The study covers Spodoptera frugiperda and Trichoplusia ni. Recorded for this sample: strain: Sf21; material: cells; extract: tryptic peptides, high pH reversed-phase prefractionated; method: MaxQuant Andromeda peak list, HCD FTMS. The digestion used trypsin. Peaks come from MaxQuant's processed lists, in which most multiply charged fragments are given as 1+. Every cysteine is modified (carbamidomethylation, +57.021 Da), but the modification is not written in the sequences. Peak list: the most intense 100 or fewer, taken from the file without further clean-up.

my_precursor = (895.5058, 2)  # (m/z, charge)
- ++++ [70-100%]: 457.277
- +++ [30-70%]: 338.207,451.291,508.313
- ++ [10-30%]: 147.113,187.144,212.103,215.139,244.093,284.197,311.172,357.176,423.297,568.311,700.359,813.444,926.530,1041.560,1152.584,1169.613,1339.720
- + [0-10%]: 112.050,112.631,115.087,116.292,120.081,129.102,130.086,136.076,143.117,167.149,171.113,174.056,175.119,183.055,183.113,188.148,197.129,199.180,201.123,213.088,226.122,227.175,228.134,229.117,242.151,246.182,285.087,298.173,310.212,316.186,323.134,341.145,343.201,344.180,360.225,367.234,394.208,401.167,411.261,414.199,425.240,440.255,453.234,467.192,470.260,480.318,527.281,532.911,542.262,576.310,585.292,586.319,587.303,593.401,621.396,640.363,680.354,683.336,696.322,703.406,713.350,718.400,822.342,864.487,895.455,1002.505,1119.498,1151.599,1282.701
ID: [-17.0265]-QILLGIQDLLNEPNVK
Match confidence: very strong, 99%
Chemical formula: C81H136N20O25
Explained intensity: 81%
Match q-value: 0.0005
Source protein: SFRICE_003562 (LOC118268950, A0A2H1VQQ8)
Position in protein: 111-126
Protein's organism: Spodoptera frugiperda
Order taken from the database: Q1-L3
Peak labels: y1-H2O 129.102 | y1-NH3 130.086 | int. LG-CO 143.117 | y1 147.113 | int. LG 171.113 | a2 197.129 | int. IL-CO 199.180 | int. DL-CO 201.123 | int. PN 212.103 | int. IL 227.175 | int. LN 228.134 | int. DL 229.117 | int. IQ 242.151 | int. QD 244.093 | y2 246.182 | int. LLG 284.197 | a3 310.212 | int. PNV 311.172 | int. NEP-H2O 323.134 | b3 338.207 | int. NEP 341.145 | y3-NH3 343.201 | int. IQD 357.176 | y3 360.225 | int. GIQD 414.199 | a4 423.297 | y4-NH3 440.255 | b4 451.291 | y4 457.277 | int. IQDL 470.260 | a5 480.318 | b5 508.313 | y5-H2O 568.311 | y10-H2O++ 576.310 | y5 586.319 | a6 593.401 | b6 621.396 | y6-NH3 683.336 | y6 700.359 | y13-NH3++ 718.400 | y7 813.444 | b8 864.487 | y8 926.530 | y9 1041.560 | y10-H2O 1151.599 | y10-NH3 1152.584 | y10 1169.613 | y11 1282.701 | y12 1339.720